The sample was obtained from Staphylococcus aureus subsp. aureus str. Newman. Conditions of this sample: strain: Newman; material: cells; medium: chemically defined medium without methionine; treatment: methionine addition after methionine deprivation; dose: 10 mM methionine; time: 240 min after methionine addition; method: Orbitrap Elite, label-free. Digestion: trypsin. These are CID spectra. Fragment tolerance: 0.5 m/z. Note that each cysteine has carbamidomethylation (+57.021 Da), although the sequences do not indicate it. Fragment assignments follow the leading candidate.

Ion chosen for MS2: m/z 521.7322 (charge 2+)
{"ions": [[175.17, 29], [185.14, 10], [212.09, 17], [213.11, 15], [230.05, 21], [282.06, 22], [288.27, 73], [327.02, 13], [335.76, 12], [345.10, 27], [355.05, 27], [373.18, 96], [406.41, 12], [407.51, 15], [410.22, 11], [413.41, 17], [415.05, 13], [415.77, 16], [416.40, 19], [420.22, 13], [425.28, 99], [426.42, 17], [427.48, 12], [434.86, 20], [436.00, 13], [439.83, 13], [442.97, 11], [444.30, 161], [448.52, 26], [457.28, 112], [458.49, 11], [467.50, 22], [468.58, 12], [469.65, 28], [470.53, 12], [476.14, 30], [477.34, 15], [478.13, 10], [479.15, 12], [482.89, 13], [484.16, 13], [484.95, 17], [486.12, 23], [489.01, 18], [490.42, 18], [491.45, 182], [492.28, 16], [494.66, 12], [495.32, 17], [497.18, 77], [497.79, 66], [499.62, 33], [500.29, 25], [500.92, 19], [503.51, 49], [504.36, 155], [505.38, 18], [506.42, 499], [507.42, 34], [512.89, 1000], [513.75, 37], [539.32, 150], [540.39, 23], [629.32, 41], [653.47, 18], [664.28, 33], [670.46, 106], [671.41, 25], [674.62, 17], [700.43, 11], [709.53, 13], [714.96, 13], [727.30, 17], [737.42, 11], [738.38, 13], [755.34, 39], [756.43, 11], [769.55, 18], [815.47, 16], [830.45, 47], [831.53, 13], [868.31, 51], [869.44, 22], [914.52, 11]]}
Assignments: {"y1 +R": 175.17, "y2 +L": 288.27, "y3 +H": 425.28, "y4 +N": 539.32, "y5 +M": 670.46, "y6 +C": 830.45, "y7(2+) +G": 444.30, "b3 +[Delta:H(2)C(2)]-EGC": 373.18, "b4 +M": 504.36, "b6 +NH": 755.34, "b7 +L": 868.31, "b4-18": 486.12, "a3": 345.10, "p-18(2+)": 512.89, "y3 isotope": 426.42, "b4 isotope": 505.38, "y4 isotope": 540.39, "y5 isotope": 671.41, "b6 isotope": 756.43, "y6 isotope": 831.53}
Sequence: [Delta:H(2)C(2)]-EGCMNHLR [probable, 85%]
Modifications: an acetaldehyde adduct on the N-terminus; Theoretical neutral mass: 1041.4484 Da; Matched intensity: 52%; Protein's organism: Staphylococcus aureus; Residues the ladder does not order: none